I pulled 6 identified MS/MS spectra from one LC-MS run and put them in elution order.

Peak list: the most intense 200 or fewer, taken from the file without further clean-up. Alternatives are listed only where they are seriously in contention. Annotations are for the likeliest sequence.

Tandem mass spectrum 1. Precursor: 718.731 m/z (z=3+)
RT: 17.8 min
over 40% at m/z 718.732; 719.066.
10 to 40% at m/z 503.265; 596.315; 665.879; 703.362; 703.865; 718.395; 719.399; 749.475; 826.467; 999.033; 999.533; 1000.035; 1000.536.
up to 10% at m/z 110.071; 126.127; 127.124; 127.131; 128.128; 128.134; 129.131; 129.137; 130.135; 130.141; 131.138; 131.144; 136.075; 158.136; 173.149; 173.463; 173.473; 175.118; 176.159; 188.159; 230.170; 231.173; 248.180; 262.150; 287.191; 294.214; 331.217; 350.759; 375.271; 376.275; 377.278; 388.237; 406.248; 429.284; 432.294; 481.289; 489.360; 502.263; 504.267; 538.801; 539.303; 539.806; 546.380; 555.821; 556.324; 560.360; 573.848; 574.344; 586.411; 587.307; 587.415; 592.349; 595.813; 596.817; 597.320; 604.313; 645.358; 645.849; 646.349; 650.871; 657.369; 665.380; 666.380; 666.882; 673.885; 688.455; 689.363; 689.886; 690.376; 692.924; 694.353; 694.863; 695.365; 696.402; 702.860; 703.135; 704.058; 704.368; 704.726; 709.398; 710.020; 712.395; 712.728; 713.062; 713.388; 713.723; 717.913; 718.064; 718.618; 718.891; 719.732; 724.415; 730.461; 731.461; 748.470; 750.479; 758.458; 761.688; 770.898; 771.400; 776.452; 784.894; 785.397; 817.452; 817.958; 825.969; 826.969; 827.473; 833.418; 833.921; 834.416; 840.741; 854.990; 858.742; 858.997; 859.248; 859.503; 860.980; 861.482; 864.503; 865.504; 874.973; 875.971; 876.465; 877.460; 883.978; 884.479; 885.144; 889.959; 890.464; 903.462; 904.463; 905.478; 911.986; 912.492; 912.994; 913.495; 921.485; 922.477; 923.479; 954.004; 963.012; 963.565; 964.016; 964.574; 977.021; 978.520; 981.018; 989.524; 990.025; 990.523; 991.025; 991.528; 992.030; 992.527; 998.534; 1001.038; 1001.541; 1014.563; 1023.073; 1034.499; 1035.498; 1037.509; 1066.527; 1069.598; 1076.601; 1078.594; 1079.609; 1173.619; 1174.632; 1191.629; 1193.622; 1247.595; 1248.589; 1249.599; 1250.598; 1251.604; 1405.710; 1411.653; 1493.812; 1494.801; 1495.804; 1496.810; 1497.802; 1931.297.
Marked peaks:
mz,ion
376.275,y1 +K[TMT6plex]
489.360,y2 +I
586.411,y3 +P
749.475,y4 +Y
864.503,y5 +D
963.565,y6 +V
1078.594,y7 +D
1193.622,y8 +D
826.467,y10(2+) +TK[TMT6plex]
883.978,y11(2+) +N[Deamidated]
912.492,y12(2+) +G
331.217,b1 +[TMT6plex]-T
388.237,b2 +G
503.265,b3 +N[Deamidated]
604.313,b4 +T
481.289,b5(2+) +K[TMT6plex]
1076.601,b6 +D
538.801,b6(2+)
1191.629,b7 +D
596.315,b7(2+)
645.849,b8(2+) +V
1405.710,b9 +D
703.362,b9(2+)
784.894,b10(2+) +Y
833.418,b11(2+) +P
889.959,b12(2+) +I
731.461,y4-H2O
874.973,y11-H2O(2+)
1173.619,b7-H2O
587.307,b7-H2O(2+)
694.353,b9-H2O(2+)
712.728,precursor-H2O(3+)
718.732,precursor(3+)
689.363,N[Deamidated]TK[TMT6plex]D internal
136.075,imm Y
230.170,cleaved tag
126.127,reporter ion
127.124,reporter ion
127.131,reporter ion
128.128,reporter ion
128.134,reporter ion
129.131,reporter ion
129.137,reporter ion
130.135,reporter ion
130.141,reporter ion
131.138,reporter ion
131.144,reporter ion
231.173,cleaved tag+i
377.278,y1+i
504.267,b3+i
539.303,b6(2+)+i
539.806,b6(2+)+2i
587.415,y3+i
596.817,b7(2+)+i
597.320,b7(2+)+2i
646.349,b8(2+)+i
703.865,b9(2+)+i
704.368,b9(2+)+2i
713.062,precursor-H2O(3+)+i
719.066,precursor(3+)+i
719.399,precursor(3+)+2i
719.732,precursor(3+)+3i
750.479,y4+i
785.397,b10(2+)+i
826.969,y10(2+)+i
827.473,y10(2+)+2i
833.921,b11(2+)+i
834.416,b11(2+)+2i
865.504,y5+i
884.479,y11(2+)+i
890.464,b12(2+)+i
912.994,y12(2+)+i
913.495,y12(2+)+2i
964.574,y6+i
1174.632,b7-H2O+i
Putative IDs:
1) [TMT6plex]-TGN[Deamidated]TK[TMT6plex]DDVDYPIK[TMT6plex]	0.99
Monoisotopic mass: 2153.1825 Da | Protein: Pyruvate kinase (CTHT_0017880, G0S2N6) | Order not fixed by the main ion series: none

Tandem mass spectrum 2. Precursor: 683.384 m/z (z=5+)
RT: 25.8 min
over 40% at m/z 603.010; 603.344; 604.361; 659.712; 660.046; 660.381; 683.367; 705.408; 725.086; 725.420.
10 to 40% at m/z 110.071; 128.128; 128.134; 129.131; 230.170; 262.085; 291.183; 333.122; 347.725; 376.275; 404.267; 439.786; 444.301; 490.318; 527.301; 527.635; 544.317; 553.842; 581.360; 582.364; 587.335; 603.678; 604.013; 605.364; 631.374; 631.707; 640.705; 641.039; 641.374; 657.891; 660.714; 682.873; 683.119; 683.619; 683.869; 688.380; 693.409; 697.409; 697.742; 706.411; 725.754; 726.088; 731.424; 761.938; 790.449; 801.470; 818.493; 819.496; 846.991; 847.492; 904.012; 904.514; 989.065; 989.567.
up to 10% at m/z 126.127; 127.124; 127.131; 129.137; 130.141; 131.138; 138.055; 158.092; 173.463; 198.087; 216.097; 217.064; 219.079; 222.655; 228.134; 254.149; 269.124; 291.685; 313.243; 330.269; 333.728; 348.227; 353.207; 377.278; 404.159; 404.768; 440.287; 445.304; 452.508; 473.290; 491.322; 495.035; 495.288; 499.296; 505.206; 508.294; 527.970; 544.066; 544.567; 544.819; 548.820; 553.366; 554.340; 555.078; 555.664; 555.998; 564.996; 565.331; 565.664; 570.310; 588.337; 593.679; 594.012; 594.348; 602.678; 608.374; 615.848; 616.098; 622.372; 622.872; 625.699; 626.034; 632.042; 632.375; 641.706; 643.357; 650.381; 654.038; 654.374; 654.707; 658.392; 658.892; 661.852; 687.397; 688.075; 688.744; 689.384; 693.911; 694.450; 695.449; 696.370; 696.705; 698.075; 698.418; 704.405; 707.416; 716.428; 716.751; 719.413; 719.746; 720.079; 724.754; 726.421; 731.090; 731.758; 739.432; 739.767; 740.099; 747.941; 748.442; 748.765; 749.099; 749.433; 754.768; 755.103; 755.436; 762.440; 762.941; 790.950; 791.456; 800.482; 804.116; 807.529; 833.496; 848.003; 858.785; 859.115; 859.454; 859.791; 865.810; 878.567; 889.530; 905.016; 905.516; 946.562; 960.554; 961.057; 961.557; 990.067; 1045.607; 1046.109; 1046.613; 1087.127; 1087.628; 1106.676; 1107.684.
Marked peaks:
mz,ion
376.275,y1 +K[TMT6plex]
490.318,y2 +N
604.361,y3 +N
705.408,y4 +T
353.207,y4(2+)
818.493,y5 +L
889.530,y6 +A
661.852,y10(2+)
444.301,b2 +[TMT6plex]-TI
581.360,b3 +H
291.183,b3(2+)
694.450,b4 +I
347.725,b4(2+)
807.529,b5 +L
404.267,b5(2+)
878.567,b6 +A
439.786,b6(2+)
1106.676,b8 +ID
553.842,b8(2+)
622.372,b9(2+) +H
657.891,b10(2+) +A
693.409,b11(2+) +A
761.938,b12(2+) +H
508.294,b12(3+)
790.449,b13(2+) +G
527.301,b13(3+)
846.991,b14(2+) +L
564.996,b14(3+)
904.012,b15(2+) +N
603.010,b15(3+)
960.554,b16(2+) +I
640.705,b16(3+)
989.065,b17(2+) +G
659.712,b17(3+)
1045.607,b18(2+) +L
697.409,b18(3+)
731.090,b19(3+) +T
754.768,b20(3+) +A
473.290,y2-NH3
587.335,y3-NH3
687.397,y4-H2O
688.380,y4-NH3
800.482,y5-H2O
801.470,y5-NH3
1087.127,b19-H2O(2+)
553.366,a3
198.087,TN-H2O internal
216.097,TN internal
219.079,AM[Oxidation] internal
228.134,LN internal
262.085,M[Oxidation]N internal
333.122,AM[Oxidation]N internal
404.159,AM[Oxidation]NA internal
110.071,imm H
230.170,cleaved tag
126.127,reporter ion
127.124,reporter ion
127.131,reporter ion
128.128,reporter ion
128.134,reporter ion
129.131,reporter ion
129.137,reporter ion
130.141,reporter ion
131.138,reporter ion
291.685,b3(2+)+i
348.227,b4(2+)+i
377.278,y1+i
404.768,b5(2+)+i
440.287,b6(2+)+i
445.304,b2+i
491.322,y2+i
527.635,b13(3+)+i
527.970,b13(3+)+2i
554.340,b8(2+)+i
565.331,b14(3+)+i
565.664,b14(3+)+2i
582.364,b3+i
588.337,y3-NH3+i
603.344,b15(3+)+i
603.678,b15(3+)+2i
604.013,b15(3+)+3i
605.364,y3+i
622.872,b9(2+)+i
641.039,b16(3+)+i
641.374,b16(3+)+2i
641.706,b16(3+)+3i
658.392,b10(2+)+i
658.892,b10(2+)+2i
660.046,b17(3+)+i
660.381,b17(3+)+2i
660.714,b17(3+)+3i
689.384,y4-NH3+i
693.911,b11(2+)+i
695.449,b4+i
697.742,b18(3+)+i
698.075,b18(3+)+2i
706.411,y4+i
707.416,y4+2i
731.424,b19(3+)+i
731.758,b19(3+)+2i
755.103,b20(3+)+i
755.436,b20(3+)+2i
762.440,b12(2+)+i
762.941,b12(2+)+2i
790.950,b13(2+)+i
791.456,b13(2+)+2i
819.496,y5+i
847.492,b14(2+)+i
904.514,b15(2+)+i
905.016,b15(2+)+2i
905.516,b15(2+)+3i
961.057,b16(2+)+i
961.557,b16(2+)+2i
989.567,b17(2+)+i
990.067,b17(2+)+2i
1046.109,b18(2+)+i
1046.613,b18(2+)+2i
1087.628,b19-H2O(2+)+i
1107.684,b8+i
Putative IDs:
1) [TMT6plex]-TIHILAIDHAAHGLNIGLTAM[Oxidation]NALTNNK[TMT6plex] with an M+1 precursor	0.98
Monoisotopic mass: 3410.8862 Da | Protein: Uncharacterized protein (CTHT_0068470, G0SH28) | Order not fixed by the main ion series: T1-I2, I7-D8, M21-N22

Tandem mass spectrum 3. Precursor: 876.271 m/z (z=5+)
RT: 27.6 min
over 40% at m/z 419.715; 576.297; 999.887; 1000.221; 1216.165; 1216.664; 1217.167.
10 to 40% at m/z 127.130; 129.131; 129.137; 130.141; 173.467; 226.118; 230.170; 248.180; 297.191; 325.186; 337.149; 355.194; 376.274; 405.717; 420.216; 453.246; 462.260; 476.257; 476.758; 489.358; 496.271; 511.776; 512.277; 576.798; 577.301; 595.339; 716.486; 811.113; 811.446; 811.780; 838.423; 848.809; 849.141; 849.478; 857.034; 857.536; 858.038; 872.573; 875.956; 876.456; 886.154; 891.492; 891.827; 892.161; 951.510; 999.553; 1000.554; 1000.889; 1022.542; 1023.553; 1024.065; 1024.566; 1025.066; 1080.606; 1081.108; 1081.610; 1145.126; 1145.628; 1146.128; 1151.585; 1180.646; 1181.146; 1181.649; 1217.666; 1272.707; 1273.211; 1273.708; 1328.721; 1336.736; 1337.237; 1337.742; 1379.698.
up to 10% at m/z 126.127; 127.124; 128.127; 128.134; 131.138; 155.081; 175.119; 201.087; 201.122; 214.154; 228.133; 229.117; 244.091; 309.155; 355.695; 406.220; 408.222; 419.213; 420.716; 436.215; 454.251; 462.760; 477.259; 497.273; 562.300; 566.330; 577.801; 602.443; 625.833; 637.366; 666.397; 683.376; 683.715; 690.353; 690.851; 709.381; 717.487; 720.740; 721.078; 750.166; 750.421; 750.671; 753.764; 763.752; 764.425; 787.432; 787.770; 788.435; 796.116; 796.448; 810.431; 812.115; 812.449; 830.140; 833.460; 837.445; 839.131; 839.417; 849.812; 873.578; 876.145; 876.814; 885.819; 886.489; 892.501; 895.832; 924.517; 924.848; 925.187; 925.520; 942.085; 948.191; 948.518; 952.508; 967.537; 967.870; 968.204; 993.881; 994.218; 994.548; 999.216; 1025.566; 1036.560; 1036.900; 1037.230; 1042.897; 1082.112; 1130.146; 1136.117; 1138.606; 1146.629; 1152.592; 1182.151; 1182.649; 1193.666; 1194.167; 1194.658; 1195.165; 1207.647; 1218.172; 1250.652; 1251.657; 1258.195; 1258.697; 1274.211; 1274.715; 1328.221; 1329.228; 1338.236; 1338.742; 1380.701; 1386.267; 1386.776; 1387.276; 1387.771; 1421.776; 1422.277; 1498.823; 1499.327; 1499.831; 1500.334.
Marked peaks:
mz,ion
175.119,y1 +R
1024.065,y13(2+)
1080.606,y14(2+) +L
720.740,y14(3+)
1145.126,y15(2+) +E
763.752,y15(3+)
1180.646,y16(2+) +A
787.432,y16(3+)
1216.165,y17(2+) +A
811.113,y17(3+)
1272.707,y18(2+) +I
848.809,y18(3+)
1336.736,y19(2+) +Q
891.492,y19(3+)
1386.267,y20(2+) +V
924.517,y20(3+)
1421.776,y21(2+) +A
948.191,y21(3+)
1498.823,y23(2+) +PG
999.553,y23(3+)
496.271,b2 +[TMT6plex]-EH
595.339,b3 +V
709.381,b4 +N
355.194,b4(2+)
838.423,b5 +E
419.715,b5(2+)
951.510,b6 +I
476.257,b6(2+)
1022.542,b7 +A
511.776,b7(2+)
1151.585,b8 +E
576.297,b8(2+)
1250.652,b9 +V
625.833,b9(2+)
1379.698,b10 +E
690.353,b10(2+)
1136.117,y15-H2O(2+)
1207.647,y17-NH3(2+)
1328.221,y19-NH3(2+)
810.431,a5
994.548,a7
155.081,PG internal
201.087,AE internal
201.122,EV-CO internal
226.118,PGA internal
228.133,VQ internal
229.117,EV internal
244.091,NE internal
325.186,PGAV internal
453.246,PGAVQ internal
566.330,PGAVQI internal
230.170,cleaved tag
126.127,reporter ion
127.124,reporter ion
127.130,reporter ion
128.127,reporter ion
128.134,reporter ion
129.131,reporter ion
129.137,reporter ion
130.141,reporter ion
131.138,reporter ion
355.695,b4(2+)+i
420.216,b5(2+)+i
420.716,b5(2+)+2i
454.251,PGAVQ internal+i
476.758,b6(2+)+i
477.259,b6(2+)+2i
497.273,b2+i
512.277,b7(2+)+i
576.798,b8(2+)+i
577.301,b8(2+)+2i
577.801,b8(2+)+3i
690.851,b10(2+)+i
721.078,y14(3+)+i
787.770,y16(3+)+i
811.446,y17(3+)+i
811.780,y17(3+)+2i
812.115,y17(3+)+3i
849.141,y18(3+)+i
849.478,y18(3+)+2i
849.812,y18(3+)+3i
891.827,y19(3+)+i
892.161,y19(3+)+2i
892.501,y19(3+)+3i
924.848,y20(3+)+i
925.187,y20(3+)+2i
925.520,y20(3+)+3i
948.518,y21(3+)+i
952.508,b6+i
999.887,y23(3+)+i
1000.221,y23(3+)+2i
1000.554,y23(3+)+3i
1023.553,b7+i
1024.566,y13(2+)+i
1025.066,y13(2+)+2i
1025.566,y13(2+)+3i
1081.108,y14(2+)+i
1081.610,y14(2+)+2i
1082.112,y14(2+)+3i
1145.628,y15(2+)+i
1146.128,y15(2+)+2i
1146.629,y15(2+)+3i
1152.592,b8+i
1181.146,y16(2+)+i
1181.649,y16(2+)+2i
1182.151,y16(2+)+3i
1216.664,y17(2+)+i
1217.167,y17(2+)+2i
1217.666,y17(2+)+3i
1251.657,b9+i
1273.211,y18(2+)+i
1273.708,y18(2+)+2i
1274.211,y18(2+)+3i
1328.721,y19-NH3(2+)+i
1329.228,y19-NH3(2+)+2i
1337.237,y19(2+)+i
1337.742,y19(2+)+2i
1338.236,y19(2+)+3i
1380.701,b10+i
1386.776,y20(2+)+i
1387.276,y20(2+)+2i
1387.771,y20(2+)+3i
1422.277,y21(2+)+i
1499.327,y23(2+)+i
1499.831,y23(2+)+2i
1500.334,y23(2+)+3i
Putative IDs:
1) [TMT6plex]-EHVNEIAEVEPGAVQIAAELPVK[TMT6plex]ESEEK[TMT6plex]QEMVR with an M+2 precursor	0.98
Monoisotopic mass: 4374.3350 Da | Protein: Altered inheritance of mitochondria protein 24, mitochondrial (CTHT_0050020, G0SBE8) | Order not fixed by the main ion series: E1-H2, P11-G12, P21-V32

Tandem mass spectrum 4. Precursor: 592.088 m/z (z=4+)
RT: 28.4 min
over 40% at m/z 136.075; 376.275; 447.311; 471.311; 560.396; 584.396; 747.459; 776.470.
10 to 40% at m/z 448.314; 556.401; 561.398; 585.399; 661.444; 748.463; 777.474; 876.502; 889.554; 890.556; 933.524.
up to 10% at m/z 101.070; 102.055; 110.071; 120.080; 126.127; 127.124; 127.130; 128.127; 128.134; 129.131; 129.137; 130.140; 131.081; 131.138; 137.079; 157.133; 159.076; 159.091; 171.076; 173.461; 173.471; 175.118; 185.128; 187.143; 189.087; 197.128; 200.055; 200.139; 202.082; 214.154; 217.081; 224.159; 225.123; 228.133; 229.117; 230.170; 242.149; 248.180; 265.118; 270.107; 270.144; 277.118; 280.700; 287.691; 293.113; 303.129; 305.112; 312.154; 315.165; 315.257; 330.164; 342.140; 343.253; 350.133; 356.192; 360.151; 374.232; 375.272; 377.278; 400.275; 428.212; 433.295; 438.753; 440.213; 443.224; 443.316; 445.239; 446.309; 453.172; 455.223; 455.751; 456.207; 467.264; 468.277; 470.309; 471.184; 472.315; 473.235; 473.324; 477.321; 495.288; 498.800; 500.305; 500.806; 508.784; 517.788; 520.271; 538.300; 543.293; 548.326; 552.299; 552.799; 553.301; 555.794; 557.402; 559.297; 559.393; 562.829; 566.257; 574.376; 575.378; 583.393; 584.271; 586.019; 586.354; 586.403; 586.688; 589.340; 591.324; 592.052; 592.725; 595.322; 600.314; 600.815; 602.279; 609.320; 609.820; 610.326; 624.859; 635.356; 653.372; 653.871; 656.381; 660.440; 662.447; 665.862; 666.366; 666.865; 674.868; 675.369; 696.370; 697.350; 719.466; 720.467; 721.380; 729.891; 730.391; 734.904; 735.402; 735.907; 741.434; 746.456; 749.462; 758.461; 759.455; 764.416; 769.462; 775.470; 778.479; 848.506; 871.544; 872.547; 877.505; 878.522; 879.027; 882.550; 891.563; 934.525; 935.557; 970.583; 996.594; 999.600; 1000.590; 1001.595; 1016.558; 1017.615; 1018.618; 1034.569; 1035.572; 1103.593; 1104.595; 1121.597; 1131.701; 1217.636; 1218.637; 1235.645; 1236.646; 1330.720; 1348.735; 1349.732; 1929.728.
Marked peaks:
mz,ion
376.275,y1 +K[TMT6plex]
447.311,y2 +A
224.159,y2(2+)
560.396,y3 +I
280.700,y3(2+)
661.444,y4 +T
776.470,y5 +N[Deamidated]
889.554,y6 +L
1017.615,y7 +Q
343.253,b1 +[TMT6plex]-I
400.275,b2 +G
471.311,b3 +A
584.396,b4 +I
747.459,b5 +Y
876.502,b6 +E
933.524,b7 +G
1034.569,b8 +T
1121.597,b9 +S
1235.645,b10 +N
1348.735,b11 +I
758.461,y5-H2O
871.544,y6-H2O
999.600,y7-H2O
1000.590,y7-NH3
500.305,y7-H2O(2+)
1016.558,b8-H2O
1103.593,b9-H2O
1217.636,b10-H2O
1330.720,b11-H2O
315.257,a1
443.316,a3
556.401,a4
719.466,a5
848.506,a6
131.081,GT-CO internal
157.133,AI-CO internal
159.076,GT internal
171.076,TS-H2O internal
185.128,AI internal
189.087,TS internal
200.139,NI-CO internal
202.082,SN internal
214.154,IQ-CO internal
217.081,N[Deamidated]T internal
228.133,NI internal
229.117,LN[Deamidated] internal
242.149,IQ internal
265.118,YE-CO internal
293.113,YE internal
303.129,TSN internal
312.154,LN[Deamidated]T-H2O internal
315.165,SNI internal
330.164,LN[Deamidated]T internal
350.133,YEG internal
356.192,NIQ internal
360.151,GTSN internal
443.224,SNIQ internal
101.070,imm Q
102.055,imm E
136.075,imm Y
230.170,cleaved tag
126.127,reporter ion
127.124,reporter ion
127.130,reporter ion
128.127,reporter ion
128.134,reporter ion
129.131,reporter ion
129.137,reporter ion
130.140,reporter ion
131.138,reporter ion
137.079,imm Y+i
377.278,y1+i
448.314,y2+i
472.315,b3+i
500.806,y7-H2O(2+)+i
557.402,a4+i
561.398,y3+i
585.399,b4+i
586.403,b4+2i
662.447,y4+i
720.467,a5+i
748.463,b5+i
749.462,b5+2i
777.474,y5+i
778.479,y5+2i
872.547,y6-H2O+i
877.505,b6+i
890.556,y6+i
891.563,y6+2i
934.525,b7+i
1001.595,y7-NH3+i
1018.618,y7+i
1035.572,b8+i
1104.595,b9-H2O+i
1218.637,b10-H2O+i
1236.646,b10+i
1349.732,b11+i
Putative IDs:
1) [TMT6plex]-IGAIYEGTSNIQLN[Deamidated]TIAK[TMT6plex]	0.99
Monoisotopic mass: 2364.3306 Da | Protein: Short/branched chain specific acyl-CoA dehydrogenase, mitochondrial (CTHT_0037110, G0S7P9) | Order not fixed by the main ion series: none

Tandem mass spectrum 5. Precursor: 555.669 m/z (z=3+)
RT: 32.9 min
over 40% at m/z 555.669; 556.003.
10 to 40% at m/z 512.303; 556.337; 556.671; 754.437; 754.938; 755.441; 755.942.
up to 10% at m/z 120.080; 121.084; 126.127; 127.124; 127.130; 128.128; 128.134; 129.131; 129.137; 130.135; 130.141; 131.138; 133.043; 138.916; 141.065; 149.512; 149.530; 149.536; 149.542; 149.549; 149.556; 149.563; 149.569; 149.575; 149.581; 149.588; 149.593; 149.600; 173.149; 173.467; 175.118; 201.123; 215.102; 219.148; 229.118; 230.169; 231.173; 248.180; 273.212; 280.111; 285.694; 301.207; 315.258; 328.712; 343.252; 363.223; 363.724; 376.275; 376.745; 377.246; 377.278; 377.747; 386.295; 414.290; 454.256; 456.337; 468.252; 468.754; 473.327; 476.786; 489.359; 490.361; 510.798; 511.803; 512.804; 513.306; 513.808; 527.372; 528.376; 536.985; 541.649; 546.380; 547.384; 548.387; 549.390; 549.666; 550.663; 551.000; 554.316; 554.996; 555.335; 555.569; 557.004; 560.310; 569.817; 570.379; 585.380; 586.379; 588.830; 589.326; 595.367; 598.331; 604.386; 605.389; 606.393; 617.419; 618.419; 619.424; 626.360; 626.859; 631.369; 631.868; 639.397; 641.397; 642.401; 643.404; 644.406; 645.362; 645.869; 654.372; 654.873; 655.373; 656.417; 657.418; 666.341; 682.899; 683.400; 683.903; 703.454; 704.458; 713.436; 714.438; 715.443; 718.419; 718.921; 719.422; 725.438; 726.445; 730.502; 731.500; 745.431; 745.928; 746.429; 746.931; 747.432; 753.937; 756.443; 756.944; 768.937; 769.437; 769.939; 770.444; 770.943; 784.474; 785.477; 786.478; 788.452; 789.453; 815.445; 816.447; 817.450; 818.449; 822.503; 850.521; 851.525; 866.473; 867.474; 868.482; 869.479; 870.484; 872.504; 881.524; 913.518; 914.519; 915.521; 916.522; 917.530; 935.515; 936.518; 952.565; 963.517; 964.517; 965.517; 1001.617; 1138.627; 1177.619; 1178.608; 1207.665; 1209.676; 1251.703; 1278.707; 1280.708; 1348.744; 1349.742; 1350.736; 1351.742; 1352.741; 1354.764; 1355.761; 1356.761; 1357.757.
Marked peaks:
mz,ion
376.275,y1 +K[TMT6plex]
489.359,y2 +L
546.380,y3 +G
617.419,y4 +A
730.502,y5 +I
881.524,y6 +E[Cation:Na]
952.565,y7 +A
476.786,y7(2+)
512.303,y8(2+) +A
1138.627,y9 +D
569.817,y9(2+)
1251.703,y10 +I
626.360,y10(2+)
682.899,y11(2+) +L
301.207,b1 +[TMT6plex]-A
414.290,b2 +L
527.372,b3 +I
642.401,b4 +D
713.436,b5 +A
784.474,b6 +A
273.212,a1
386.295,a2
549.666,precursor-H2O(3+)
555.669,precursor(3+)
230.169,cleaved tag
126.127,reporter ion
127.124,reporter ion
127.130,reporter ion
128.128,reporter ion
128.134,reporter ion
129.131,reporter ion
129.137,reporter ion
130.135,reporter ion
130.141,reporter ion
131.138,reporter ion
231.173,cleaved tag+i
377.278,y1+i
490.361,y2+i
512.804,y8(2+)+i
513.306,y8(2+)+2i
513.808,y8(2+)+3i
528.376,b3+i
547.384,y3+i
556.003,precursor(3+)+i
556.337,precursor(3+)+2i
556.671,precursor(3+)+3i
618.419,y4+i
619.424,y4+2i
626.859,y10(2+)+i
643.404,b4+i
644.406,b4+2i
683.400,y11(2+)+i
683.903,y11(2+)+2i
714.438,b5+i
715.443,b5+2i
731.500,y5+i
785.477,b6+i
786.478,b6+2i
Putative IDs:
1) [TMT6plex]-ALIDAAEIAGLK[TMT6plex] with a sodium ion in place of a proton (+21.982 Da) (unlocalised)	0.90
Protein: Uncharacterized protein (CTHT_0029880, G0S8H3)

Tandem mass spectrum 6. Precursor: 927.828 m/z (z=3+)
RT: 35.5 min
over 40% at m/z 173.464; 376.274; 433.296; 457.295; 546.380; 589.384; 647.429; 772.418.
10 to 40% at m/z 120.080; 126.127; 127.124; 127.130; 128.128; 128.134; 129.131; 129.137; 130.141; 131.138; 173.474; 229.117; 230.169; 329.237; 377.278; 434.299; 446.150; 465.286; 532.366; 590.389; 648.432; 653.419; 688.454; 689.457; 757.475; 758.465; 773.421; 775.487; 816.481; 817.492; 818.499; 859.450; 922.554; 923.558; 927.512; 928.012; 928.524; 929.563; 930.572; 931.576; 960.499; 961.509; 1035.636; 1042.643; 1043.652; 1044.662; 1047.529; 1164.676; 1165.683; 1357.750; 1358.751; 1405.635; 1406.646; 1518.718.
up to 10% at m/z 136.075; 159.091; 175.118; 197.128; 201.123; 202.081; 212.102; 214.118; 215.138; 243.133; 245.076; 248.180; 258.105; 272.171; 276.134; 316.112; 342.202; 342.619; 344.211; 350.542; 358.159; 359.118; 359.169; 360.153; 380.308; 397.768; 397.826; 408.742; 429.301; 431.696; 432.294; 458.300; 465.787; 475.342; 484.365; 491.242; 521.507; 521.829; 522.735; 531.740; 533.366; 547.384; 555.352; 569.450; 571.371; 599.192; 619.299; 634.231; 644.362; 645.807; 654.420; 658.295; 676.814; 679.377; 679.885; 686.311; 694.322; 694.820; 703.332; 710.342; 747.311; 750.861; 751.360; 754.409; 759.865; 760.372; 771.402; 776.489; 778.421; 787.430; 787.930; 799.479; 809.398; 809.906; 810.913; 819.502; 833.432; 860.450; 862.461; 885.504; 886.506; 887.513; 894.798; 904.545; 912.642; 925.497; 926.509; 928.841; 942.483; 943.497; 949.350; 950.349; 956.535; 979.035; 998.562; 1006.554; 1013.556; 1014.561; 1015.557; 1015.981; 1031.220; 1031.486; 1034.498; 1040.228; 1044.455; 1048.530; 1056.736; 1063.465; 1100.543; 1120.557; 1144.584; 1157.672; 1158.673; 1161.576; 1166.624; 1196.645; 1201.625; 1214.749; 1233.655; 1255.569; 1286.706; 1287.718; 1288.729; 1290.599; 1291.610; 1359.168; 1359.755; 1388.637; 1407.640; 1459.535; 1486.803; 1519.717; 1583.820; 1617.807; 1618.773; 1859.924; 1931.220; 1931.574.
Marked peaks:
mz,ion
376.274,y1 +K[TMT6plex]
433.296,y2 +G
546.380,y3 +I
647.429,y4 +T
775.487,y5 +Q
922.554,y6 +F
1035.636,y7 +L
1164.676,y8 +E
344.211,b1 +[TMT6plex]-N
457.295,b2 +L
772.418,b4 +PW[Dioxidation]
859.450,b5 +S
960.499,b6 +T
1047.529,b7 +S
1161.576,b8 +N
1290.599,b9 +E
1405.635,b10 +D
1518.718,b11 +L
1617.807,b12 +V
1859.924,b14 +EL
757.475,y5-H2O
758.465,y5-NH3
904.545,y6-H2O
754.409,b4-H2O
942.483,b6-H2O
429.301,a2
197.128,TI-H2O internal
201.123,DL-CO internal
202.081,SN internal
215.138,TI internal
229.117,DL internal
243.133,EL internal
245.076,ED internal
276.134,FQ internal
342.202,LVE internal
358.159,EDL internal
359.118,NED internal
446.150,SNED internal
120.080,imm F
159.091,imm W
230.169,cleaved tag
126.127,reporter ion
127.124,reporter ion
127.130,reporter ion
128.128,reporter ion
128.134,reporter ion
129.131,reporter ion
129.137,reporter ion
130.141,reporter ion
131.138,reporter ion
377.278,y1+i
434.299,y2+i
458.300,b2+i
547.384,y3+i
648.432,y4+i
773.421,b4+i
776.489,y5+i
860.450,b5+i
923.558,y6+i
961.509,b6+i
1048.530,b7+i
1165.683,y8+i
1291.610,b9+i
1406.646,b10+i
1407.640,b10+2i
1519.717,b11+i
Putative IDs:
1) [TMT6plex]-NLPW[Dioxidation]STSNEDLVELFQTIGK[TMT6plex]	0.90
Monoisotopic mass: 2780.4638 Da | Protein: RRM domain-containing protein (CTHT_0048550, G0SB16) | Order not fixed by the main ion series: P3-W4

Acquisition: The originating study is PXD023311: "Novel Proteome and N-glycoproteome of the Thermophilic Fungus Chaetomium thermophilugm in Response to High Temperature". The biological source of the sample is Thermochaetoides thermophila. The sample: strain: CGMCC 3.17990; material: mycelium; medium: CCM medium; time: 3 days growth; temperature: 30, 50 and 55 °C mixed in one TMT set; fraction: 9. The peptides result from digestion with trypsin. Fragmentation by HCD; spectra measured on Q Exactive Plus.